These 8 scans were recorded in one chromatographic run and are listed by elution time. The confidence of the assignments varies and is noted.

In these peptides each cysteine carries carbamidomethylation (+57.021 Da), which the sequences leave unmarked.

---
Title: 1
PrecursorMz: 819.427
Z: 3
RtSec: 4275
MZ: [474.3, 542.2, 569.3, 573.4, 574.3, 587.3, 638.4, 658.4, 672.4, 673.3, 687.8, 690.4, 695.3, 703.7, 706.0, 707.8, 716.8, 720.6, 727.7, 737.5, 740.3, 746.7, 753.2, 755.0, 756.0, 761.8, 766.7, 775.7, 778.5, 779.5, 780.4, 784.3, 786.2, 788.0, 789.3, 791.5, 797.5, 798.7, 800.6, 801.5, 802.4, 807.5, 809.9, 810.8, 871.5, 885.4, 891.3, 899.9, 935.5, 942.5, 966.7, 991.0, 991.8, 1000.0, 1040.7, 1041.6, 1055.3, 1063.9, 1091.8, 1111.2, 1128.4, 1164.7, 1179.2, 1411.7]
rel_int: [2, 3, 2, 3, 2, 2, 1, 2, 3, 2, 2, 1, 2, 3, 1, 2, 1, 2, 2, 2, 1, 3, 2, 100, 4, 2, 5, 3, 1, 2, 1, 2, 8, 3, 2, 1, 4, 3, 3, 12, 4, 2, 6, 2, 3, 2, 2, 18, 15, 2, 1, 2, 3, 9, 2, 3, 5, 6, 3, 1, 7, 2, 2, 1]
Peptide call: VTEQEAGGITQHIGAYQ[+0.9840]VVVNNK (weak) / VTEQEAGGITQ[+0.9840]HIGAYQVVVNNK (very weak) / VTEQEAGGITQHIGAYQVVVNNK picked at isotope +1 (very weak)
Labelled peaks (top candidate): {"474.3": "y(4)", "569.3": "b(5)-H2O", "573.4": "y(5)", "587.3": "b(5)", "672.4": "y(6)", "801.5": "y(7)", "802.4": "y(7) isotope", "871.5": "y(16) 2+", "885.4": "b(9)", "899.9": "y(17) 2+", "935.5": "y(18) 2+", "1000.0": "y(19) 2+", "1041.6": "b(20) 2+"}

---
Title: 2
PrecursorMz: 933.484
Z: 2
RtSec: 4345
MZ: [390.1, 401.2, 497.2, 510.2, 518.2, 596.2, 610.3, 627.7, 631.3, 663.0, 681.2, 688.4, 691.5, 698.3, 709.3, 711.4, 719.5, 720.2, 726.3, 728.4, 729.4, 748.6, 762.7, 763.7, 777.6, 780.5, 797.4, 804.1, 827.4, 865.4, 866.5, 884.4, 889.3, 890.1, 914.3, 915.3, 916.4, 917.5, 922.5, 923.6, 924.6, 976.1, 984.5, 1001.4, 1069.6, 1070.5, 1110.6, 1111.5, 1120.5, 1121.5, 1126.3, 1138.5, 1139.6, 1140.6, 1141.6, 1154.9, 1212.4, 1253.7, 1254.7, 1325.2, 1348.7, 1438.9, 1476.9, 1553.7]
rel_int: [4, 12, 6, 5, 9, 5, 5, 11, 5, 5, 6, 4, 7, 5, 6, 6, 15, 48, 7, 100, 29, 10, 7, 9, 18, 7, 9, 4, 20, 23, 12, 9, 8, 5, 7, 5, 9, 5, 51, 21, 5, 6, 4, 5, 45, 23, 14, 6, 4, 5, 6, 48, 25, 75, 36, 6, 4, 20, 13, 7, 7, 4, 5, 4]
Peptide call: VNVN[+0.9840]GGAIAFGHPLGASGAR (strong)
Modifications: deamidation on N4 | Elemental formula: C81H128N26O25 | Protein: acetyl-CoA C-acyltransferase (HNR31_001949, A0A7V9Z701)
Labelled peaks: {"390.1": "y(4)", "518.2": "y(6)", "596.2": "b(7)-NH3", "627.7": "y(13) 2+", "631.3": "y(7)", "663.0": "y(14) 2+", "691.5": "y(15) 2+", "698.3": "a(8)", "709.3": "b(8)-NH3", "711.4": "y(8)-NH3", "720.2": "y(16) 2+", "726.3": "b(8)", "728.4": "y(8)", "729.4": "y(8) isotope", "777.6": "y(17) 2+", "780.5": "b(9)-NH3", "797.4": "b(9)", "827.4": "y(18) 2+", "865.4": "y(9)", "866.5": "y(9) isotope", "884.4": "y(19) 2+", "922.5": "y(10)", "923.6": "y(10) isotope", "984.5": "b(11)-NH3", "1001.4": "b(11)", "1069.6": "y(11)", "1070.5": "y(11) isotope", "1110.6": "a(12)", "1120.5": "b(12)-H2O", "1121.5": "b(12)-NH3", "1138.5": "b(12)", "1139.6": "b(12) isotope", "1140.6": "y(12)", "1141.6": "y(12) isotope", "1253.7": "y(13)", "1254.7": "y(13) isotope", "1348.7": "b(14)", "1476.9": "b(16)", "1553.7": "y(17)"}

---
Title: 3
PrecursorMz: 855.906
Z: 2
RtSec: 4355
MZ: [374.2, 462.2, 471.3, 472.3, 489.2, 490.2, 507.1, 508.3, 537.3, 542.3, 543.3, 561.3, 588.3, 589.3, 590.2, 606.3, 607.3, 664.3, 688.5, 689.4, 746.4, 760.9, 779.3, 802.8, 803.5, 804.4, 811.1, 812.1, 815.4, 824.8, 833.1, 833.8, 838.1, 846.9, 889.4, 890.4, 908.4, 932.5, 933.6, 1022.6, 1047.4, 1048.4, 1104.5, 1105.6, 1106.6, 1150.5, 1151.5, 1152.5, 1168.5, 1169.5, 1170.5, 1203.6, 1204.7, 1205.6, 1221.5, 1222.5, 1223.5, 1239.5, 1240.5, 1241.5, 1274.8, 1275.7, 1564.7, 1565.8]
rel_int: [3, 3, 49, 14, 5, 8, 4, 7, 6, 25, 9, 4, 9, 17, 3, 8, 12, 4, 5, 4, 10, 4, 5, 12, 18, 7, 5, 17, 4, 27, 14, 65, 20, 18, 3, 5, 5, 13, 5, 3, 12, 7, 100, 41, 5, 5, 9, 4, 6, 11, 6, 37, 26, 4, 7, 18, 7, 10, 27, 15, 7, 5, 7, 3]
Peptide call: GYN[+0.9840]TAVGDEGGFAPNLK (strong)
Modifications: deamidation on N3 | Elemental formula: C75H111N19O27 | Protein: Enolase (eno, A0A7W0BZ67)
Labelled peaks: {"374.2": "y(3)", "471.3": "y(4)", "472.3": "y(4) isotope", "490.2": "b(5)-H2O", "508.3": "b(5)", "542.3": "y(5)", "543.3": "y(5) isotope", "589.3": "b(6)-H2O", "607.3": "b(6)", "664.3": "b(7)", "688.5": "y(14) 2+", "689.4": "y(6)", "746.4": "y(7)", "779.3": "b(8)", "803.5": "y(8)", "804.4": "y(8) isotope", "846.9": "parent-H2O 2+", "890.4": "b(9)-H2O", "908.4": "b(9)", "932.5": "y(9)", "933.6": "y(9) isotope", "1047.4": "y(10)", "1048.4": "y(10) isotope", "1104.5": "y(11)", "1105.6": "y(11) isotope", "1151.5": "b(12)-H2O", "1169.5": "b(12)", "1170.5": "b(12) isotope", "1203.6": "y(12)", "1204.7": "y(12) isotope", "1222.5": "b(13)-H2O", "1240.5": "b(13)", "1241.5": "b(13) isotope", "1274.8": "y(13)", "1275.7": "y(13) isotope", "1564.7": "b(16)", "1565.8": "b(16) isotope"}

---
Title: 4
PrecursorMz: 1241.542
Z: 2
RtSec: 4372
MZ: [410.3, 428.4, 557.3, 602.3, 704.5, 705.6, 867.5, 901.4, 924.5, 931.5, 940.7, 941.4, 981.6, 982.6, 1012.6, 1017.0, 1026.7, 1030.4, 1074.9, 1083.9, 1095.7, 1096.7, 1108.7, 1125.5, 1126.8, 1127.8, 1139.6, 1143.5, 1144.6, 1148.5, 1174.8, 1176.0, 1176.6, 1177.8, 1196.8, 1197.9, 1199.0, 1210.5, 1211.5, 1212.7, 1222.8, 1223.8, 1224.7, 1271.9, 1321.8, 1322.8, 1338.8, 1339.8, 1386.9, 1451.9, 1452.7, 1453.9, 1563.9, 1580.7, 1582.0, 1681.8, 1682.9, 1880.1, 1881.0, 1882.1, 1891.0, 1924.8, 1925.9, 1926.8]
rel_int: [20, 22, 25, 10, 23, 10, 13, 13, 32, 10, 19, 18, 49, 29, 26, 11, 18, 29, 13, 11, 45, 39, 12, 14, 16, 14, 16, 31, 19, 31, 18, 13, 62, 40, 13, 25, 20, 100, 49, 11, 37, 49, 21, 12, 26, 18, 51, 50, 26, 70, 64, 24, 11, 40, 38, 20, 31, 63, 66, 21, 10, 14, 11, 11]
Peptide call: ADEN[+0.9840]GNPTTELQDNGGYFEPSPK picked at isotope +1 (moderate) / ADENGN[+0.9840]PTTELQDNGGYFEPSPK picked at isotope +1 (very weak)
Protein: Glutamine synthetase (HNR31_002105, A0A7V9Z764)
Labelled peaks (top candidate): {"410.3": "y(4)-H2O", "428.4": "y(4)", "557.3": "y(5)", "602.3": "b(6)", "704.5": "y(6)", "705.6": "y(6) isotope", "867.5": "y(7)", "901.4": "b(9)", "924.5": "y(8)", "931.5": "y(17)-H2O 2+", "940.7": "y(17) 2+", "981.6": "y(9)", "982.6": "y(9) isotope", "1012.6": "b(10)-H2O", "1017.0": "y(19)-H2O 2+", "1030.4": "b(10)", "1083.9": "y(20) 2+", "1095.7": "y(10)", "1096.7": "y(10) isotope", "1125.5": "b(11)-H2O", "1143.5": "b(11)", "1144.6": "b(11) isotope", "1148.5": "y(21) 2+", "1196.8": "y(22)-H2O 2+", "1210.5": "y(11)", "1211.5": "y(11) isotope", "1338.8": "y(12)", "1339.8": "y(12) isotope", "1451.9": "y(13)", "1452.7": "y(13) isotope", "1580.7": "y(14)", "1681.8": "y(15)", "1880.1": "y(17)", "1881.0": "y(17) isotope", "1924.8": "b(18)", "1925.9": "b(18) isotope"}

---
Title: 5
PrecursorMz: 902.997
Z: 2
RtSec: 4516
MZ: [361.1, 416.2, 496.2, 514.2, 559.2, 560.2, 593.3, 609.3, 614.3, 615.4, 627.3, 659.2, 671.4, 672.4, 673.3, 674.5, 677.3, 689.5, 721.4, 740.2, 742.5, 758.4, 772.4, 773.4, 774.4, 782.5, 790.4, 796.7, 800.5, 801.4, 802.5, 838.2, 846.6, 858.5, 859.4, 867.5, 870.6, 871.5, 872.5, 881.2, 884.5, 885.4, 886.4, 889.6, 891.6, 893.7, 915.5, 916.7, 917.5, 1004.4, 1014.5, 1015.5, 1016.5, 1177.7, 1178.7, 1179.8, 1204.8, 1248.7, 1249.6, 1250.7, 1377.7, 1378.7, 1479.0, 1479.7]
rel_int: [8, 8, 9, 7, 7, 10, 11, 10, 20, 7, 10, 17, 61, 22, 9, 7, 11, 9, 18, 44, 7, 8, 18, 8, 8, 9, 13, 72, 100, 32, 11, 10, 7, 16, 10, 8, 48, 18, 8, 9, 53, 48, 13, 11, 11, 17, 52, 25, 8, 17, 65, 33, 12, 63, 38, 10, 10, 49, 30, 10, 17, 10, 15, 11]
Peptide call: LVITEAYVDEGPTLKR picked at isotope +1 (very strong)
Modifications: none | Elemental formula: C81H134N20O26 | Protein: Large ribosomal subunit protein uL22 (rplV, A0A7W0C041)
Labelled peaks: {"416.2": "y(3)", "614.3": "y(5)", "615.4": "y(5) isotope", "627.3": "b(6)", "671.4": "y(6)", "672.4": "y(6) isotope", "689.5": "y(12) 2+", "740.2": "y(13) 2+", "772.4": "b(7)-H2O", "773.4": "b(7)-H2O isotope", "782.5": "y(7)-H2O", "790.4": "b(7)", "796.7": "y(14) 2+", "800.5": "y(7)", "801.4": "y(7) isotope", "889.6": "b(8)", "893.7": "parent-H2O 2+", "915.5": "y(8)", "916.7": "y(8) isotope", "1004.4": "b(9)", "1014.5": "y(9)", "1015.5": "y(9) isotope", "1177.7": "y(10)", "1178.7": "y(10) isotope", "1248.7": "y(11)", "1249.6": "y(11) isotope", "1377.7": "y(12)", "1378.7": "y(12) isotope"}

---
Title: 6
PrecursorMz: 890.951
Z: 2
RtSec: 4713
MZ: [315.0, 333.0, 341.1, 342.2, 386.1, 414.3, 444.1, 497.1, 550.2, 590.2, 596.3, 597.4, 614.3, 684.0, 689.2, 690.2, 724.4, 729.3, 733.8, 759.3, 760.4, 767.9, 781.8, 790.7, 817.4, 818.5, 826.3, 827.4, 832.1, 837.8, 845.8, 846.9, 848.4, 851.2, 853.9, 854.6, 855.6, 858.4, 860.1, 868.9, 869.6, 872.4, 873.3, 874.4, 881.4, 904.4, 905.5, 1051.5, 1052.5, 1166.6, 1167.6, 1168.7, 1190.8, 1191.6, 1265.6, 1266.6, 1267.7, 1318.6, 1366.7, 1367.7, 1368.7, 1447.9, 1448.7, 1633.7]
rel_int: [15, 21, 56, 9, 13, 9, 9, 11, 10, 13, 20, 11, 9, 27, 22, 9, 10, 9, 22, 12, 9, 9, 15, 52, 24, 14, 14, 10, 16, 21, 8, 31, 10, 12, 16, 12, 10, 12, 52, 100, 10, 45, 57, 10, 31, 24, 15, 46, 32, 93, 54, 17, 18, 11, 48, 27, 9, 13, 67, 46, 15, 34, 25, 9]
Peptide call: AENVTVDFSKVQEWK picked at isotope +1 (very strong)
Modifications: none | Elemental formula: C80H122N20O26 | Protein: Dihydrolipoyl dehydrogenase (HNR31_000918, A0A7W0BXL3)
Labelled peaks: {"315.0": "b(3)", "333.0": "y(2)", "386.1": "a(4)", "414.3": "b(4)", "497.1": "b(5)-H2O", "590.2": "y(4)", "596.3": "b(6)-H2O", "614.3": "b(6)", "684.0": "y(11) 2+", "689.2": "y(5)", "690.2": "y(5) isotope", "724.4": "b(13) 2+ or y(12)-H2O 2+", "729.3": "b(7)", "790.7": "y(13) 2+", "817.4": "y(6)", "818.5": "y(6) isotope", "858.4": "b(8)-H2O", "881.4": "parent-H2O 2+", "904.4": "y(7)", "905.5": "y(7) isotope", "1051.5": "y(8)", "1052.5": "y(8) isotope", "1166.6": "y(9)", "1167.6": "y(9) isotope", "1265.6": "y(10)", "1266.6": "y(10) isotope", "1318.6": "b(12)", "1366.7": "y(11)", "1367.7": "y(11) isotope", "1633.7": "b(14)"}

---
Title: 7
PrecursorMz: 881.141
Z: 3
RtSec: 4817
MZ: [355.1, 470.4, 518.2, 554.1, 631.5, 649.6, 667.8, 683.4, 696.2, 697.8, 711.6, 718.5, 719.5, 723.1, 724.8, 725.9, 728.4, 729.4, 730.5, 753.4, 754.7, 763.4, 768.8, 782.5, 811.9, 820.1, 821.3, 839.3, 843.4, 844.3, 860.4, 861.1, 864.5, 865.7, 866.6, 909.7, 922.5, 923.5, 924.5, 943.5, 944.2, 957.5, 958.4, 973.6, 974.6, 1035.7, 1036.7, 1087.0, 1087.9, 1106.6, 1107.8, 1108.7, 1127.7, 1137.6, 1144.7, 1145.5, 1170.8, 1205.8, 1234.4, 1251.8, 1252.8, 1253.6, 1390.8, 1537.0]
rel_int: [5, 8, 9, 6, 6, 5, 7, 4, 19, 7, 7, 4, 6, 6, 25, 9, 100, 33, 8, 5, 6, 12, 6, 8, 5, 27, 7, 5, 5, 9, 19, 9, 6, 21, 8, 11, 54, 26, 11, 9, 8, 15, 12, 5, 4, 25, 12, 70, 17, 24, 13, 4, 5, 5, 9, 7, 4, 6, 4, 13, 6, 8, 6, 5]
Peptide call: IAGLDPEKVNVN[+0.9840]GGAVALGHPIGASGAR (strong) / IAGLDPEKVN[+0.9840]VNGGAVALGHPIGASGAR (very weak)
Modifications: deamidation on N12 | Elemental formula: C114H189N35O37 | Protein: acetyl-CoA C-acetyltransferase (HNR31_001210, A0A7V9Z5R7)
Labelled peaks (top candidate): {"355.1": "b(4)", "470.4": "b(5)", "518.2": "y(6)", "554.1": "y(12) 2+", "631.5": "y(7)", "683.4": "b(14) 2+", "696.2": "y(16) 2+", "724.8": "y(23) 3+", "728.4": "y(8)", "729.4": "y(8) isotope", "753.4": "y(17) 2+", "763.4": "y(24) 3+", "820.1": "y(26) 3+", "860.4": "y(19) 2+ or b(18) 2+", "865.7": "y(9)", "866.6": "y(9) isotope", "909.7": "y(20) 2+", "922.5": "y(10)", "957.5": "b(20) 2+", "973.6": "y(21) 2+", "1035.7": "y(11)", "1036.7": "y(11) isotope", "1087.0": "y(23) 2+", "1106.6": "y(12)", "1107.8": "y(12) isotope", "1205.8": "y(13)", "1251.8": "b(12)", "1252.8": "b(12) isotope", "1390.8": "y(16)"}

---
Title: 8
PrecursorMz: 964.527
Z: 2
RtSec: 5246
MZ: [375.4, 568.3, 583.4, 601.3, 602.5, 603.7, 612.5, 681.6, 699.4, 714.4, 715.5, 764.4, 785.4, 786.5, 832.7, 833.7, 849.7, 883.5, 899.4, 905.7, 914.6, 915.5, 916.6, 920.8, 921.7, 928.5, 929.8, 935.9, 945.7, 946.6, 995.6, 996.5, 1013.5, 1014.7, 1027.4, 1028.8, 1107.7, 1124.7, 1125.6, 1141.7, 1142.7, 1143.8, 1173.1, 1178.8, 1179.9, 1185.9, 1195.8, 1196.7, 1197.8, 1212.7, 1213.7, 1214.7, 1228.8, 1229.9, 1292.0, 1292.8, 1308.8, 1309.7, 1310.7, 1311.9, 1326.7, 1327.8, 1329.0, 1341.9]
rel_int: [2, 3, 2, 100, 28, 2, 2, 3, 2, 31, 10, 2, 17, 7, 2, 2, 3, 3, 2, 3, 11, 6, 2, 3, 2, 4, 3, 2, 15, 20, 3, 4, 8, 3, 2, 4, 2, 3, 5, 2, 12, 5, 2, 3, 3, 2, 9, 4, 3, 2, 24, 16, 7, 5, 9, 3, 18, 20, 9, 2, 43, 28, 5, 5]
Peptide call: TIEELLSNLEALPESIR picked at isotope +1 (very strong)
Modifications: none | Elemental formula: C84H143N21O30 | Protein: Superoxide dismutase (HNR31_000242, A0A7W0BXE2)
Labelled peaks: {"375.4": "y(3)", "568.3": "b(5)-H2O", "583.4": "y(5)-H2O", "601.3": "y(5)", "602.5": "y(5) isotope", "699.4": "b(6)", "714.4": "y(6)", "715.5": "y(6) isotope", "785.4": "y(7)", "786.5": "b(7)", "883.5": "b(8)-NH3", "914.6": "y(8)", "915.5": "y(8) isotope", "995.6": "b(9)-H2O", "996.5": "b(9)-NH3", "1013.5": "b(9)", "1014.7": "b(9) isotope", "1125.6": "b(10)-NH3", "1141.7": "y(10)", "1142.7": "b(10)", "1143.8": "b(10) isotope", "1195.8": "b(11)-H2O", "1213.7": "b(11)", "1214.7": "b(11) isotope", "1228.8": "y(11)", "1229.9": "y(11) isotope", "1308.8": "b(12)-H2O", "1309.7": "b(12)-NH3", "1310.7": "b(12)-NH3 isotope", "1326.7": "b(12)", "1327.8": "b(12) isotope"}

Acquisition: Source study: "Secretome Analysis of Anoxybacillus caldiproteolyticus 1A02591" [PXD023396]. The origin of the sample is Thermaerobacillus caldiproteolyticus. Sample details: strain: 1A02591; material: culture supernatant (secretome); medium: casein medium (0.3% casein, 0.2% yeast extract, artificial seawater, pH 7.5); time: 12 h growth at 55°C; extract: TCA/acetone precipitated proteins, trypsin digest; genome: JAEILW000000000. Proteins were cut into peptides with trypsin. Spectra were acquired by CID fragmentation; the instrument was LTQ Orbitrap Elite. Fragment m/z values are accurate only to about 0.5.